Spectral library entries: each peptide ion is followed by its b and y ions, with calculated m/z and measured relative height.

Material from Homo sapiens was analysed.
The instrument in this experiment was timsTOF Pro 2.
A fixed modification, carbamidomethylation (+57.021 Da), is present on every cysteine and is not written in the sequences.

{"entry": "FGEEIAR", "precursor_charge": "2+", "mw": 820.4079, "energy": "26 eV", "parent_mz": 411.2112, "data": {"246.156": [9.6, "y2"], "334.140": [7.2, "b3"], "359.240": [8.3, "y3"], "463.182": [6.0, "b4"], "488.283": [6.8, "y4"], "576.266": [4.6, "b5"], "617.325": [20.7, "y5"], "674.347": [100.0, "y6"]}}

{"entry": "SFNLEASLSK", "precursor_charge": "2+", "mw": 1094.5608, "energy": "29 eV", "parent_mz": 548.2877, "data": {"235.108": [49.1, "b2"], "349.151": [50.0, "b3"], "434.261": [8.6, "y4"], "462.235": [55.2, "b4"], "505.298": [100.0, "y5"], "634.341": [56.9, "y6"], "747.425": [87.1, "y7"], "861.468": [98.3, "y8"]}}

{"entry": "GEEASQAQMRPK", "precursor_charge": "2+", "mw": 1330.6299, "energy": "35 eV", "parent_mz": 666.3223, "data": {"316.114": [21.7, "b3"], "387.151": [63.2, "b4"], "400.267": [22.6, "y3"], "474.183": [35.8, "b5"], "531.307": [59.4, "y4"], "602.242": [86.8, "b6"], "659.366": [41.5, "y5"], "673.279": [50.0, "b7"], "730.403": [76.4, "y6"], "801.337": [70.8, "b8"], "858.461": [43.4, "y7"], "932.378": [9.4, "b9"], "945.493": [58.5, "y8"], "1016.531": [100.0, "y9"]}}

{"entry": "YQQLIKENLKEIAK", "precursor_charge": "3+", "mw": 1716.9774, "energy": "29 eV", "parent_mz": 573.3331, "data": {"420.188": [100.0, "b3"], "536.822": [100.0, "y9++"], "593.364": [41.0, "y10++"], "646.356": [38.5, "b5"], "649.906": [67.5, "y11++"], "713.935": [65.0, "y12++"], "777.964": [49.4, "y13++"], "944.541": [47.0, "y8"], "1072.636": [62.6, "y9"]}}

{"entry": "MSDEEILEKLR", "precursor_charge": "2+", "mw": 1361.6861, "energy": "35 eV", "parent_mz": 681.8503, "data": {"288.203": [71.8, "y2"], "334.107": [85.4, "b3"], "416.298": [22.7, "y3"], "463.149": [21.8, "b4"], "545.341": [26.4, "y4"], "592.192": [23.6, "b5"], "658.425": [100.0, "y5"], "705.276": [40.0, "b6"], "771.509": [49.1, "y6"], "900.551": [55.5, "y7"], "1029.594": [19.1, "y8"], "1144.621": [32.7, "y9"]}}

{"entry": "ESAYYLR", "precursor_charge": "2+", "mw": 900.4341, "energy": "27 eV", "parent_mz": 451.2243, "data": {"288.119": [72.7, "b3"], "288.203": [32.7, "y2"], "451.182": [60.0, "b4"], "451.266": [80.0, "y3"], "614.330": [78.2, "y4"], "685.367": [100.0, "y5"], "772.399": [20.9, "y6"]}}

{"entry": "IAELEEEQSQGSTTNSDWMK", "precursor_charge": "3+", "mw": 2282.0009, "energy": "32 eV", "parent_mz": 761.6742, "data": {"278.153": [66.9, "y2"], "314.171": [48.8, "b3"], "427.255": [66.2, "b4"], "464.233": [36.2, "y3"], "491.719": [74.0, "y8++"], "556.298": [52.0, "b5"], "563.745": [48.0, "y10++"], "579.260": [46.5, "y4"], "627.775": [100.0, "y11++"], "666.292": [58.3, "y5"], "671.291": [60.6, "y12++"], "685.340": [47.2, "b6"], "735.320": [50.4, "y13++"], "780.334": [63.8, "y6"], "799.841": [37.8, "y14++"], "814.383": [16.5, "b7"], "864.362": [51.2, "y15++"], "881.382": [69.3, "y7"], "928.884": [27.6, "y16++"], "942.441": [34.6, "b8"], "982.430": [45.7, "y8"], "985.426": [20.5, "y17++"], "1029.474": [21.3, "b9"], "1049.947": [44.9, "y18++"], "1069.462": [52.0, "y9"], "1085.466": [37.8, "y19++"], "1126.483": [85.1, "y10"], "1157.532": [42.5, "b10"], "1214.554": [22.0, "b11"], "1254.542": [37.8, "y11"], "1301.586": [48.8, "b12"], "1341.574": [9.4, "y12"], "1598.675": [17.3, "y14"]}}

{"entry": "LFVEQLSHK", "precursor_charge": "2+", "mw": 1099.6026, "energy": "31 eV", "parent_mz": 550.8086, "data": {"261.160": [90.4, "b2"], "284.172": [19.8, "y2"], "360.228": [16.8, "b3"], "371.204": [29.9, "y3"], "484.288": [38.9, "y4"], "489.271": [27.0, "b4"], "612.346": [6.6, "y5"], "741.389": [62.3, "y6"], "840.457": [100.0, "y7"], "954.504": [22.2, "b8"], "987.526": [50.3, "y8"]}}

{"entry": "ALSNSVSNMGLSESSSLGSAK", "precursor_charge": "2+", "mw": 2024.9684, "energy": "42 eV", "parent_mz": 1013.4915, "data": {"386.203": [100.0, "b4"], "473.235": [42.4, "b5"], "475.287": [52.9, "y5"], "562.320": [14.1, "y6"], "649.352": [14.1, "y7"], "736.384": [40.0, "y8"], "904.419": [15.3, "b9"], "952.458": [24.7, "y10"], "961.441": [64.7, "b10"], "1074.525": [29.4, "b11"], "1122.564": [15.3, "y12"], "1454.679": [23.5, "y15"], "1553.748": [31.8, "y16"]}}

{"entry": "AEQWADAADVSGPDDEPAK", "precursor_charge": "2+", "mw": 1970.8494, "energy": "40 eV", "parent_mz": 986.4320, "data": {"329.146": [100.0, "b3"], "586.262": [38.6, "b5"], "828.373": [96.5, "y8"], "915.405": [52.6, "y9"], "958.390": [40.4, "b9"], "1057.458": [42.1, "b10"], "1129.501": [98.2, "y11"], "1201.512": [82.5, "b12"]}}

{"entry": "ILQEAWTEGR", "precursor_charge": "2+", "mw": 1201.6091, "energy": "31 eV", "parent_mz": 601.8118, "data": {"227.175": [23.3, "b2"], "232.140": [20.0, "y2"], "355.234": [21.9, "b3"], "361.183": [14.8, "y3"], "462.231": [54.2, "y4"], "484.277": [20.0, "b4"], "555.314": [5.8, "b5"], "648.310": [45.2, "y5"], "719.347": [91.2, "y6"], "741.393": [18.1, "b6"], "848.390": [100.0, "y7"], "976.448": [82.8, "y8"], "1089.532": [18.1, "y9"]}}